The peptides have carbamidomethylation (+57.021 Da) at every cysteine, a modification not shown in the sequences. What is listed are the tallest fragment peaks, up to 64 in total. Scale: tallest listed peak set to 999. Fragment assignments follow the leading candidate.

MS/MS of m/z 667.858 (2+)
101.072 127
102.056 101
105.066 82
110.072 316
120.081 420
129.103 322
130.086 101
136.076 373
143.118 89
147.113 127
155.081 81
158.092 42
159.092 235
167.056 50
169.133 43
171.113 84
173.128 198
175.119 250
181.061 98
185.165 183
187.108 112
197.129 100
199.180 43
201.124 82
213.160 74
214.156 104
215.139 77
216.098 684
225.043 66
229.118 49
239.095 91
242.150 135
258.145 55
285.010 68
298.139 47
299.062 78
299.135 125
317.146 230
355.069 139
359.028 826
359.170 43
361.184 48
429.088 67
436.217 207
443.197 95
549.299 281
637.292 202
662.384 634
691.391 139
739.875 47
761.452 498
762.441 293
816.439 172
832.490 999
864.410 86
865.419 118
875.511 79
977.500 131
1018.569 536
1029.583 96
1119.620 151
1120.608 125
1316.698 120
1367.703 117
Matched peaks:
175.119,y1
436.217,y4
549.299,y5
662.384,y6
761.452,y7
832.490,y8
1018.569,y9
1119.620,y10
216.098,b2
317.146,b3
158.092,y1-NH3
299.135,b3-H2O
143.118,internal-AV-CO
171.113,internal-AV
173.128,internal-LS-CO
185.165,internal-VI-CO
201.124,internal-LS
213.160,internal-VI
359.170,internal-TWA
159.092,imm W
Shortlist:
* TNTWAVILSSSR, confident
Modifications: none | Intensity explained: 48% | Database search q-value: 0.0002 | From protein: GPI-anchor transamidase subunit 8 (GPI8) (Tb10.61.3060, Q388L3) | Position in protein: 27-38 | Taxon: Trypanosoma brucei | Precursor neutral mass: 1333.701 Da

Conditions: Source species: Trypanosoma brucei. Sample conditions: material: cells; time: bloodstream form. Digestion was done with trypsin. Data acquired on Q Exactive. Fragments with a clear isotope pattern were recalculated as singly charged ions.